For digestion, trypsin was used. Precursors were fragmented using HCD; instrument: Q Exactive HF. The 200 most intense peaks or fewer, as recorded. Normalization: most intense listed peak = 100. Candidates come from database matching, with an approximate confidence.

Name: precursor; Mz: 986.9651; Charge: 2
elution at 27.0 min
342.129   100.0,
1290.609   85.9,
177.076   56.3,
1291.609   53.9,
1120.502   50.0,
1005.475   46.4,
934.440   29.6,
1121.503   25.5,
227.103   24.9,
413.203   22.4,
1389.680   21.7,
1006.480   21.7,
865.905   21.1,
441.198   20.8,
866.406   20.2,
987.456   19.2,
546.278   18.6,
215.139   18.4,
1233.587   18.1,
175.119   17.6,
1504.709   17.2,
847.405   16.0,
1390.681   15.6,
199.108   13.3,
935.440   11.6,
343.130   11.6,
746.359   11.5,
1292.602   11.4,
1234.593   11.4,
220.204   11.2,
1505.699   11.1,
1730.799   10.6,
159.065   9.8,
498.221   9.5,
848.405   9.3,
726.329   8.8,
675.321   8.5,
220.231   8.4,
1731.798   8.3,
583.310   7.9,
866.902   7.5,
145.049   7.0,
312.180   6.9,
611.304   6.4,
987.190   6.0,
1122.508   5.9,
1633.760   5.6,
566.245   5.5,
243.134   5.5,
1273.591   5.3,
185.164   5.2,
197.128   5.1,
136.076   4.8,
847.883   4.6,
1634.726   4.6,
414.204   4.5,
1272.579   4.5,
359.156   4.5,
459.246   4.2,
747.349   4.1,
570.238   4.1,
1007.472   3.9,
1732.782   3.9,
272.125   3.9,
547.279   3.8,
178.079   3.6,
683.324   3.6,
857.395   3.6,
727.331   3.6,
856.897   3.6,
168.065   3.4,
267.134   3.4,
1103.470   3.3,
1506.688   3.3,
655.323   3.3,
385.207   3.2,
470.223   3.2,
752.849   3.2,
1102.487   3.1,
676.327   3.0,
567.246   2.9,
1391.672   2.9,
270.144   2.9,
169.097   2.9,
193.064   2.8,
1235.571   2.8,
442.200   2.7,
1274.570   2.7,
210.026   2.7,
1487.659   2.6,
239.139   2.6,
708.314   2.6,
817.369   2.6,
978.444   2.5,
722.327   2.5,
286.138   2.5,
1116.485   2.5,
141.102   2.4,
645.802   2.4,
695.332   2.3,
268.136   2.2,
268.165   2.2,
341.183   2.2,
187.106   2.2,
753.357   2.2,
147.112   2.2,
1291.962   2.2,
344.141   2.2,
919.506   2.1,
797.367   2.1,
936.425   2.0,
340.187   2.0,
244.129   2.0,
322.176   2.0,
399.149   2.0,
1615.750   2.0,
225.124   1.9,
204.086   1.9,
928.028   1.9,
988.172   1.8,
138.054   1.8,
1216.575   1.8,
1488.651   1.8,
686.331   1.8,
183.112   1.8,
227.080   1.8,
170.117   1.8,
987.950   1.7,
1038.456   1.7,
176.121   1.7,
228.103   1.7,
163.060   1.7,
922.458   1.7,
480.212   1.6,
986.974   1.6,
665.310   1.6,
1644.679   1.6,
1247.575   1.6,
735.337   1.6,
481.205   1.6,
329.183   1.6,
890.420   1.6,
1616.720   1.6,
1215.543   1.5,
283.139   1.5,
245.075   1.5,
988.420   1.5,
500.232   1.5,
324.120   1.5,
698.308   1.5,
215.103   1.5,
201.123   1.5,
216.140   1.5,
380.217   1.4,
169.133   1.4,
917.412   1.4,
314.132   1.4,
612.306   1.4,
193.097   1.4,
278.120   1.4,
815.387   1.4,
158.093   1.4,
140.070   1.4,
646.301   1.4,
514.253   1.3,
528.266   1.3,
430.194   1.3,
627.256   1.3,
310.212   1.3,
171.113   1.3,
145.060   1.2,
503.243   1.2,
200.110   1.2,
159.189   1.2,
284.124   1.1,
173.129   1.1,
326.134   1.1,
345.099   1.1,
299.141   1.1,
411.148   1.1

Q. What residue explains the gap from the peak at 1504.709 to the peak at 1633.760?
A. The peaks are 129.051 apart, matching glutamate (E) with residue mass 129.043.

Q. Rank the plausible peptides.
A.
  ELPEDVGLDASTAESFHR (99%)

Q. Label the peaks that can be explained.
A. y1 at 175.119 | y2 at 312.180 | y3 at 459.246 | y4 at 546.278 | y5 at 675.321 | y6 at 746.359 | y7 at 847.405 | y8 at 934.440 | y9 at 1005.475 | y9++ at 503.243 | y10 at 1120.502 | y11 at 1233.587 | y12 at 1290.609 | y12++ at 645.802 | y13 at 1389.680 | y14 at 1504.709 | y14++ at 752.849 | y15 at 1633.760 | y15++ at 817.369 | y16 at 1730.799 | y16++ at 865.905 | b2 at 243.134 | b3 at 340.187 | b6 at 683.324 | y1-NH3 at 158.093 | y4-H2O at 528.266 | y8-NH3 at 917.412 | y10-H2O at 1102.487 | y10-NH3 at 1103.470 | y12-NH3 at 1273.591 | y13-H2O++ at 686.331 | y15-H2O at 1615.750 | y15-NH3 at 1616.720 | y16-H2O++ at 856.897 | b2-H2O at 225.124 | b3-H2O at 322.176 | b5-H2O at 566.245 | b6-H2O at 665.310 | a2 at 215.139 | prec-NH3++ at 978.444 | internal GL at 171.113 | internal DV-CO at 187.106 | internal PE-CO at 199.108 | internal DV at 215.103 | internal PE at 227.103 | internal ED at 245.075 | internal DVG at 272.125 | internal GLD at 286.138 | internal PED-H2O at 324.120 | internal PED at 342.129 | internal DVGL at 385.207 | internal PEDV at 441.198 | internal PEDVG at 498.221 | internal PEDVGL at 611.304 | y1 isotope at 176.121 | internal PE-CO isotope at 200.110 | a2 isotope at 216.140 | internal PED isotope at 343.130 | internal PEDV isotope at 442.200 | y4 isotope at 547.279 | b5-H2O isotope at 567.246 | internal PEDVGL isotope at 612.306 | y12++ isotope at 646.301 | y5 isotope at 676.327 | y14++ isotope at 753.357 | y7 isotope at 848.405 | y16-H2O++ isotope at 857.395 | y16++ isotope at 866.406 | y16++ 2nd isotope at 866.902 | y8 isotope at 935.440 | y9 isotope at 1006.480 | y10 isotope at 1121.503 | y10 2nd isotope at 1122.508 | y11 isotope at 1234.593 | y12 isotope at 1291.609 | y12 2nd isotope at 1292.602 | y13 isotope at 1390.681 | y13 2nd isotope at 1391.672 | y16 isotope at 1731.798

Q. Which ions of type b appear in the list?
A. b2, b3 and b6.

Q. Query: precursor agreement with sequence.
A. The error is -0.9 ppm, given a calculated m/z of 986.9660.